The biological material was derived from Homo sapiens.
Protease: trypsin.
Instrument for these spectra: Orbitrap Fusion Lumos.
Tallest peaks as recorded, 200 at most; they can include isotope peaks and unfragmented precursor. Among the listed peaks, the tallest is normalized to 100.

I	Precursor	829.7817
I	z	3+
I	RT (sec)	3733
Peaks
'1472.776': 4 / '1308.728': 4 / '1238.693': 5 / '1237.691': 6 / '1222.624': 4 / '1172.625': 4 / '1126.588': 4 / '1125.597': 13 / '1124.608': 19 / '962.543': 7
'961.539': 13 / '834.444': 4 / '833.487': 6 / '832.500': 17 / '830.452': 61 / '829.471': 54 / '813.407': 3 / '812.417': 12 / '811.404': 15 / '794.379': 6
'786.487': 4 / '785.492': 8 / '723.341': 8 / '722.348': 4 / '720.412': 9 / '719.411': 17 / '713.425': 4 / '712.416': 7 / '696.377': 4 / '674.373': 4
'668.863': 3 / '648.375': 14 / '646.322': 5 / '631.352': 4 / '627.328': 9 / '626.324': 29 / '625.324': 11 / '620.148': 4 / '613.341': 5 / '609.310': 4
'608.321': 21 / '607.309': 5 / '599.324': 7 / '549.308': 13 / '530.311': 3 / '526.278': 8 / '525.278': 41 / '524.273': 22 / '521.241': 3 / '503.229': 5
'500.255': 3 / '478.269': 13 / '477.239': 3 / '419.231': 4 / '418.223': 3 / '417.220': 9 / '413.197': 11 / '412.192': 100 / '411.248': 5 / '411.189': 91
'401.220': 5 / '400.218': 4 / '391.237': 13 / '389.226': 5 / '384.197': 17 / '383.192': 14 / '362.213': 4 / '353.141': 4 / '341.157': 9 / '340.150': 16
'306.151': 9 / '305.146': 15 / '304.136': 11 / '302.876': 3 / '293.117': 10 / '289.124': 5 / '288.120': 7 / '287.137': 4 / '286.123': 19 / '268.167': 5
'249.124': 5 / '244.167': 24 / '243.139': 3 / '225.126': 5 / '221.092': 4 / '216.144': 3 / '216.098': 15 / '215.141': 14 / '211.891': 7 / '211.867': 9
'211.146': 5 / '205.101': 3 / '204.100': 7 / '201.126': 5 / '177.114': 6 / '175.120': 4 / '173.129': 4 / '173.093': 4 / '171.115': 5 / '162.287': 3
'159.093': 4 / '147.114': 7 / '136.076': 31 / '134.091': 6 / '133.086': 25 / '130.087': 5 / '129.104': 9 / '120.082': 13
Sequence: ATMILTVGGTAYAIYELAVASFPK
Est. probability: 0.99
PTMs: none; Chemical formula: C116H183N25O33S; Mass error: +4.1 ppm; Matched intensity: 28%; Backbone bonds with an ion: 17 of 23; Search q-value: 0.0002; Protein match: Cytochrome c oxidase subunit 7A2, mitochondrial (COX7A2, P14406); Taxon: Homo sapiens; Observed mass: 2486.323 Da
Peak identities: 147.114 is y1, 244.167 is y2, 391.237 is y3, 478.269 is y4, 549.308 is y5, 648.375 is y6, 719.411 is y7, 832.500 is y8, 961.539 is y9, 1124.608 is y10, 1237.691 is y11, 1308.728 is y12, 173.093 is b2, 304.136 is b3, 417.220 is b4, 530.311 is b5, 631.352 is b6, 129.104 is y1-H2O, 130.087 is y1-NH3, 286.123 is b3-H2O, 613.341 is b6-H2O, 712.416 is b7-H2O, 389.226 is a4, 216.098 is internal GGT, 287.137 is internal GGTA, 419.231 is internal AYAI, 477.239 is internal AIYE, 120.082 is imm(F), 136.076 is imm(Y), 418.223 is b4 M+1, 713.425 is b7-H2O M+1, 720.412 is y7 M+1, 962.543 is y9 M+1, 1238.693 is y11 M+1